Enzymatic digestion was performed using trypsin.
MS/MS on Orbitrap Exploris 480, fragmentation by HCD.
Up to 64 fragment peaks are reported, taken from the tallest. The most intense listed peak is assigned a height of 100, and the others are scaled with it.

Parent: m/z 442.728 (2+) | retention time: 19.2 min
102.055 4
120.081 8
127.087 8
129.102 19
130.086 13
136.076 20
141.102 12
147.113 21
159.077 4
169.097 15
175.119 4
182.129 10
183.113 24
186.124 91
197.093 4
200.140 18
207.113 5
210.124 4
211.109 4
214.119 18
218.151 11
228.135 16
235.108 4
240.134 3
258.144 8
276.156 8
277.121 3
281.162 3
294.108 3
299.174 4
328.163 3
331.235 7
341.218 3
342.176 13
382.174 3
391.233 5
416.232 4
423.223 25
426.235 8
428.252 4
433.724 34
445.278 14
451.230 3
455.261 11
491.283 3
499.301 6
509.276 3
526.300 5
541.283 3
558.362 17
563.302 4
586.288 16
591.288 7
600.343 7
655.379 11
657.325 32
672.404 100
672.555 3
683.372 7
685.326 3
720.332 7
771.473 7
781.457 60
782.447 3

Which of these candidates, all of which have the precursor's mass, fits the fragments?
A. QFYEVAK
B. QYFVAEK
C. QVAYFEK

Answer: C
Matches (b and y ions) = 2 for A, 2 for B and 7 for C.

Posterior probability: 0.99
Fragment ions: Imm-E (102.055), Imm-F (120.081), y1-H2O (129.102), y1-NH3 (130.086), Imm-Y (136.076), y1 (147.113), a2 (200.140), b2-H2O (210.124), b2-NH3 (211.109), b2 (228.135), y2-H2O (258.144), y2 (276.156), b3-H2O (281.162), b3 (299.174), internal-AYF (382.174), y3 (423.223), precursor-H2O++ (433.724), y4 (586.288), b5-H2O (591.288), y5 (657.325), b6-H2O (720.332)
Probably co-isolated: NVNINLAK/2 at m/z 443.26, with b2 (214.119), y2 (218.151), b3 (328.163), y3 (331.235), y4 (445.278), y5 (558.362), y6 (672.404), y7 (771.473)